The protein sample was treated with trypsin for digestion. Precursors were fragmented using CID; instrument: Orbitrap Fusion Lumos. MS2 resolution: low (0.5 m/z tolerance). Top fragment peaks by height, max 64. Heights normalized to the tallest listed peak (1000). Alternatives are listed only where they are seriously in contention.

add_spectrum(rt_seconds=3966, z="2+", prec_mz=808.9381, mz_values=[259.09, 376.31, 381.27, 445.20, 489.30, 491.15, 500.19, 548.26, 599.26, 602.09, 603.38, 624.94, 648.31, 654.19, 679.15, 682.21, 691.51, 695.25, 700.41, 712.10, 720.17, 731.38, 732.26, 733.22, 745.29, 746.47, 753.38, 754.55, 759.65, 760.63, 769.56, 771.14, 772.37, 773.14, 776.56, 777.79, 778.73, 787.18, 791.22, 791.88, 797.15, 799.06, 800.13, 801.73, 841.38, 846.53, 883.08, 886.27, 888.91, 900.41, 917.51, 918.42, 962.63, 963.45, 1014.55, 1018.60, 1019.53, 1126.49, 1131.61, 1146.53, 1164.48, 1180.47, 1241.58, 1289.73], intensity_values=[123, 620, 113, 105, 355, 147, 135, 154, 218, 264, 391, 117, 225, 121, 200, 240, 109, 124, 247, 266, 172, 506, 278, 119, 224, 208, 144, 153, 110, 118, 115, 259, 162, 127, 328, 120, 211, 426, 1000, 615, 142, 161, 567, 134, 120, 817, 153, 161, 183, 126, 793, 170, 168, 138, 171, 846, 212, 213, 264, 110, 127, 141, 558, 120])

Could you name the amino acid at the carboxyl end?
That is lysine (K).

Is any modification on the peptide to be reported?
Yes. The peptide carries the following: a TMT 6/10/11-plex tag on K13.

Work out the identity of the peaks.
376.31 y1+ +K(tmt) | 489.30 y2+ +L | 603.38 y3+ +N | 731.38 y4+ +Q | 846.53 y5+ +D | 917.51 y6+ +A | 1018.60 y7+ +T | 1131.61 y8+ +L | 759.65 y12++ | 599.26 b6+ | 700.41 b7+ +T | 886.27 b9+ +AD | 1014.55 b10+ +Q | 1241.58 b12+ +NL | 753.38 b8-H2O+ | 800.13 precursor-H2O++ | 732.26 y4+ isotope | 918.42 y6+ isotope | 1019.53 y7+ isotope

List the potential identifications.
VGAEELTADQNLK(tmt) - high

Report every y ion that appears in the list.
y1, y2, y3, y4, y5, y6, y7, y8 and y12.

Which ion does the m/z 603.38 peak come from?
The signal at m/z 603.38 is annotated y3+: the last 3 residues (NLK), charge 1+.